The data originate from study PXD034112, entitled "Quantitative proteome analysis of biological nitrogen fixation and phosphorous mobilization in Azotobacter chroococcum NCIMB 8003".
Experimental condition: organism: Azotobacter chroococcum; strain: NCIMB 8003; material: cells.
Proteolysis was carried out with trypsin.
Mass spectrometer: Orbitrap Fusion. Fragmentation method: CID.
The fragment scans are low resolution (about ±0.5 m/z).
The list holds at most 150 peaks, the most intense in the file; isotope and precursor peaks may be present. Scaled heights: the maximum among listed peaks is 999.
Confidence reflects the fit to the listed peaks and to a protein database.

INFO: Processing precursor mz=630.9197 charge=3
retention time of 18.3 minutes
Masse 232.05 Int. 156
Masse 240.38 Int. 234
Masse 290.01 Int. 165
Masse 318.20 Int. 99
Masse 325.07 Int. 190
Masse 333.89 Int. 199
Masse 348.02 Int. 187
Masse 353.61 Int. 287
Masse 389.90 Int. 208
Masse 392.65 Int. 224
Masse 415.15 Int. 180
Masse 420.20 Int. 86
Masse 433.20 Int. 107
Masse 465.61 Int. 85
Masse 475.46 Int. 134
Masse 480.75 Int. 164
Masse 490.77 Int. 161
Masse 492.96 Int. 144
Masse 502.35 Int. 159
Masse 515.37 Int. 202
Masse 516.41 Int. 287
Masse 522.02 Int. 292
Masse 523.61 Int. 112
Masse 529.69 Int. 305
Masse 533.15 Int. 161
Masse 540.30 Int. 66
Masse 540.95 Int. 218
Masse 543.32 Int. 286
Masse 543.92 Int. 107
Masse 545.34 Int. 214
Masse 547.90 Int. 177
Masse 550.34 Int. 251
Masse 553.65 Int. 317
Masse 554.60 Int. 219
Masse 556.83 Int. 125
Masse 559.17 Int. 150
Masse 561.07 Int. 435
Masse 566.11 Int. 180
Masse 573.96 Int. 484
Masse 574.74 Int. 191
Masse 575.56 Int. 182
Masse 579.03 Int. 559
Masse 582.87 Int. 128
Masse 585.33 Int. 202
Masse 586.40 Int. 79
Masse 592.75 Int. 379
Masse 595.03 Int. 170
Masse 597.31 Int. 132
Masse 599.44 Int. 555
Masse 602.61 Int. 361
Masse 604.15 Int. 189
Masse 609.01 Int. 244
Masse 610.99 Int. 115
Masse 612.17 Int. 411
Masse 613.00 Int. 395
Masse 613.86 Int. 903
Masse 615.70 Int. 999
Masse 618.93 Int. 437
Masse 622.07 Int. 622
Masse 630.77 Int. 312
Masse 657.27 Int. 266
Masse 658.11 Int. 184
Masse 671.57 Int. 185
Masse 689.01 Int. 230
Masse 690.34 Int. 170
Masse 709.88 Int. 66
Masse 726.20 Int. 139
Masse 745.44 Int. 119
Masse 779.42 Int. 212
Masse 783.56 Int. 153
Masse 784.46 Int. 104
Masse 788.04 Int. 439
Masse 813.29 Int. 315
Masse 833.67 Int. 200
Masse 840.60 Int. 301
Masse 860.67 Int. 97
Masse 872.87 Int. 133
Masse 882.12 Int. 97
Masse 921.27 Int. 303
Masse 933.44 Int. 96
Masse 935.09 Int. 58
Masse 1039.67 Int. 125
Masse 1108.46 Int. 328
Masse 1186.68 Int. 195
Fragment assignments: 318.20 y3 +NGK; 579.03 y5 +NM[Oxidation]; 726.20 y6 +M[Oxidation]; 522.02 y10(2+); 533.15 b4; 1108.46 b10; 872.87 b16(2+)
Call: SC[Carbamidomethyl]REGVC[Carbamidomethyl]GSDGM[Oxidation]NM[Oxidation]NGK, probability 99%
Monoisotopic mass: 1889.7125 Da
Backbone bonds with an ion: 7 of 16
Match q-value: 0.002
Observed mass: 1889.737 Da
Residues the ladder does not order: S1-E4, G5-C7, G8-D10, N13-M14, N15-G16